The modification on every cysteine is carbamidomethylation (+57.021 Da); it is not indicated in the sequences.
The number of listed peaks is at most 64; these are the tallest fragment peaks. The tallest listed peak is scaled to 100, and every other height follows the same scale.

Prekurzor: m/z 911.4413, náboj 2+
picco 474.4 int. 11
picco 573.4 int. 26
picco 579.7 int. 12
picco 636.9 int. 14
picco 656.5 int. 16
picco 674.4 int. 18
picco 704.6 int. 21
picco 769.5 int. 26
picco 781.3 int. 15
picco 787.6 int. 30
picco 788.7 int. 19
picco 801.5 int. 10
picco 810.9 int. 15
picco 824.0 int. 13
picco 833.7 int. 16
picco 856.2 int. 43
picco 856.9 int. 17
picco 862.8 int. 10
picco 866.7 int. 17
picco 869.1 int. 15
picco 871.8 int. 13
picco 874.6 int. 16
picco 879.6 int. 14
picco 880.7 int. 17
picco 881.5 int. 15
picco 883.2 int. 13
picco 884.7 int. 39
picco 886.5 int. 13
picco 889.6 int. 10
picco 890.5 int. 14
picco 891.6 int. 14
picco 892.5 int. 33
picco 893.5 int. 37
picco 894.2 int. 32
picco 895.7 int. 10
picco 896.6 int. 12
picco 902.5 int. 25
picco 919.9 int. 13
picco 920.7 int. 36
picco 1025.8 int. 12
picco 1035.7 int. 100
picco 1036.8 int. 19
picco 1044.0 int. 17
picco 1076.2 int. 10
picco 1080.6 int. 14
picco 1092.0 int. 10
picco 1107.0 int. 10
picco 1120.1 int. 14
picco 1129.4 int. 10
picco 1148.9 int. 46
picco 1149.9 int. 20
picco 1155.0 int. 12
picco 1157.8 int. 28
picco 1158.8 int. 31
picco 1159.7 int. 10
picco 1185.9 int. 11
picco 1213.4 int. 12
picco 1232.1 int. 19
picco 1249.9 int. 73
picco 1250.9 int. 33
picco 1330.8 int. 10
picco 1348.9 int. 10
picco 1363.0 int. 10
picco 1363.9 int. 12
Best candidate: SDQELTLDSETESIVR
Reliability: 99%
Mods: none
Elemental formula: C74H124N20O33
Calculated mass: 1820.8640 Da
Matched intensity: 46%
Peak assignments: 1035.7 -> y9; 1249.9 -> y11; 1148.9 -> y10; 884.7 -> b8-H2O; 920.7 -> y8; 1250.9 -> y11 isotope; 787.6 -> b7; 769.5 -> b7-H2O; 573.4 -> b5; 704.6 -> y6; 1149.9 -> y10 isotope; 788.7 -> b7 isotope; 1036.8 -> y9 isotope; 674.4 -> b6; 833.7 -> y7; 656.5 -> b6-H2O; 810.9 -> y14^2; 474.4 -> y4; 1348.9 -> b12; 1363.0 -> y12; 1330.8 -> b12-H2O

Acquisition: The origin of the sample is Selaginella moellendorffii. Enzyme: trypsin. Spectrometer: Orbitrap Fusion Lumos. Fragments were measured at unit resolution, so match them within 0.5 m/z.